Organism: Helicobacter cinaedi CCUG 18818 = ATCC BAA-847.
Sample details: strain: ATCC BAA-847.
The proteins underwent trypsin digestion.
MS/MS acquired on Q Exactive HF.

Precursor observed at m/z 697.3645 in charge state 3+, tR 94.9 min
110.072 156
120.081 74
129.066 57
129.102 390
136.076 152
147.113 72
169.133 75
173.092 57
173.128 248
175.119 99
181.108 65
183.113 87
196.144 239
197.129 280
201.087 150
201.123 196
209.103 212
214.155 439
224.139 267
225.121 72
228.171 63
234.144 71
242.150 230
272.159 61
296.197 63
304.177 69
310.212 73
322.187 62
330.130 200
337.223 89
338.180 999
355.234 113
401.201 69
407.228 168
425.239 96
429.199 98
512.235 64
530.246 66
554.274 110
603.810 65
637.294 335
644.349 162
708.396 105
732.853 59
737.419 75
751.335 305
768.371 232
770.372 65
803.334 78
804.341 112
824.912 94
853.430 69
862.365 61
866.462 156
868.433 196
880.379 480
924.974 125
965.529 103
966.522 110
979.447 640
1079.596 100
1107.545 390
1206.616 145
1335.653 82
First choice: QLISIAEEVKVENPSDYR
ID confidence: 99%
Mods: none
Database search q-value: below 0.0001
Protein: Transcription termination factor Rho (rho, A0AAI8QH47)
Taxon: Helicobacter cinaedi
Precursor neutral mass: 2089.072 Da
Order not shown by the fragments: Q1-L2, P14-D16
Peak labels: [(338.180, "y2"), (979.447, "y8"), (880.379, "y7"), (214.155, "a2"), (1107.545, "y9"), (637.294, "y5"), (751.335, "y6"), (224.139, "b2-H2O"), (173.128, "internal-IS-CO"), (768.371, "y13²⁺"), (242.150, "b2"), (330.130, "internal-AEE"), (201.123, "internal-IS"), (868.433, "y15²⁺"), (866.462, "b8-H2O"), (136.076, "immonium Y"), (201.087, "internal-AE"), (1206.616, "y10"), (924.974, "y16²⁺"), (355.234, "b3"), (966.522, "b9-NH3"), (554.274, "y9²⁺"), (965.529, "b9-H2O"), (175.119, "y1"), (429.199, "internal-AEEV"), (425.239, "b4-NH3"), (824.912, "y14²⁺"), (337.223, "b3-H2O"), (183.113, "internal-IS-H2O"), (1335.653, "y11"), (737.419, "b7-H2O"), (225.121, "b2-NH3"), (401.201, "internal-SIAE"), (603.810, "y10²⁺"), (228.171, "internal-VK"), (272.159, "internal-SIA"), (862.365, "y7-H2O"), (732.853, "y12²⁺"), (173.092, "internal-AE-CO")]